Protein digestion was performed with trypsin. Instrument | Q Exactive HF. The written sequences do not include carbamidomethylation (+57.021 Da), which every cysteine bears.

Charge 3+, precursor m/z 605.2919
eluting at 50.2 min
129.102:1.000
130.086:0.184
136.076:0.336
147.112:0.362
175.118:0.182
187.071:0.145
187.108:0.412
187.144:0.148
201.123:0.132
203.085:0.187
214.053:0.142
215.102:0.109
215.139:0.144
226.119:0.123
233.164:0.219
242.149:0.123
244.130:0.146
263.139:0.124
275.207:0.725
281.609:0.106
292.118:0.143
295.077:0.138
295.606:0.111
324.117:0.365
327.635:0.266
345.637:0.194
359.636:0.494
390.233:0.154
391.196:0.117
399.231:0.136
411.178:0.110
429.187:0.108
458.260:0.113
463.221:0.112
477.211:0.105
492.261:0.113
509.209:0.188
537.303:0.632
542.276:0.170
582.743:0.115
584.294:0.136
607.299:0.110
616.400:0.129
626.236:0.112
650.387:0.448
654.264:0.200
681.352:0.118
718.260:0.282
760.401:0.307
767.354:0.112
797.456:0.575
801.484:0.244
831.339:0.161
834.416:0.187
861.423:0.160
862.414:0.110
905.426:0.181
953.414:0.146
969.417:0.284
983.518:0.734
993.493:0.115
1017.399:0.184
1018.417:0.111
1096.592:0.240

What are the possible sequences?
M[Oxidation]M[Oxidation]ASHGALGEFLFDKK
Estimated confidence: 99%

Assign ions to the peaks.
129.102 [y1-H2O] | 130.086 [y1-NH3] | 147.112 [y1] | 187.071 [internal-GE] | 187.108 [y3-NH3 2+] | 242.149 [internal-GAL] | 244.130 [internal-DK] | 275.207 [y2] | 295.077 [b2] | 295.606 [b5 2+] | 324.117 [b6 2+] | 359.636 [b7 2+] | 390.233 [y3] | 391.196 [internal-FDK] | 399.231 [y6 2+] | 492.261 [y8 2+] | 509.209 [b10 2+] | 537.303 [y4] | 582.743 [b11 2+] | 650.387 [y5] | 654.264 [b7-CH4SO] | 718.260 [b7] | 760.401 [y14 2+] | 767.354 [b8-CH4SO] | 797.456 [y6] | 831.339 [b8] | 953.414 [b10-CH4SO] | 983.518 [y8] | 1096.592 [y9]

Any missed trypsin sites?
The missed-cleavage count is 1, with no cut after K15.

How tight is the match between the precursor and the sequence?
Compared with the calculated m/z (605.2919), the error amounts to 0.0 ppm.